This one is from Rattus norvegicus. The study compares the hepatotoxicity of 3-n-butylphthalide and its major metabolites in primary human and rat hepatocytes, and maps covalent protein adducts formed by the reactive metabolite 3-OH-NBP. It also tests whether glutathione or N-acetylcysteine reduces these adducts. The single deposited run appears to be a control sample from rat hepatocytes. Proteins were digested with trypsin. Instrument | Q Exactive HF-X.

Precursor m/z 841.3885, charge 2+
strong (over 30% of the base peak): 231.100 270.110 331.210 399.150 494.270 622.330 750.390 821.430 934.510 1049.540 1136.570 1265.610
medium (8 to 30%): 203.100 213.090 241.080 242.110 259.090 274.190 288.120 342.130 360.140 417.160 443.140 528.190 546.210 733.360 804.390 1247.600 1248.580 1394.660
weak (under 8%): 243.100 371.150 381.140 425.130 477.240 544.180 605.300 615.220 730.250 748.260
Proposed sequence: DATEESDLAQQYGVR
Reliability: very strong, 99%
Competing matches: none
Modifications: none; Elemental formula: C69H108N20O29; Monoisotopic mass: 1680.7591 Da; Precursor error: +2.0 ppm; Matched intensity: 89%; Bond coverage: 11 of 14; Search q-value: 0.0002; Organism: Rattus norvegicus; Neutral mass: 1680.762 Da; Specificity: one end was not made by the enzyme; Order not fixed by the main ion series: D1-T3, V14-R15
Annotation: y2 at 274.190; y3 at 331.210; y4 at 494.270; y5 at 622.330; y6 at 750.390; y7 at 821.430; y8 at 934.510; y9 at 1049.540; y10 at 1136.570; y11 at 1265.610; y12 at 1394.660; b3 at 288.120; b4 at 417.160; b5 at 546.210; b7 at 748.260; y4-17 at 477.240; y5-17 at 605.300; y6-17 at 733.360; y7-17 at 804.390; y11-18 at 1247.600; y11-17 at 1248.580; b3-18 at 270.110; b4-18 at 399.150; b5-18 at 528.190; b6-18 at 615.220; b7-18 at 730.250; internal TE at 231.100; internal TEE-18 at 342.130; internal TEE at 360.140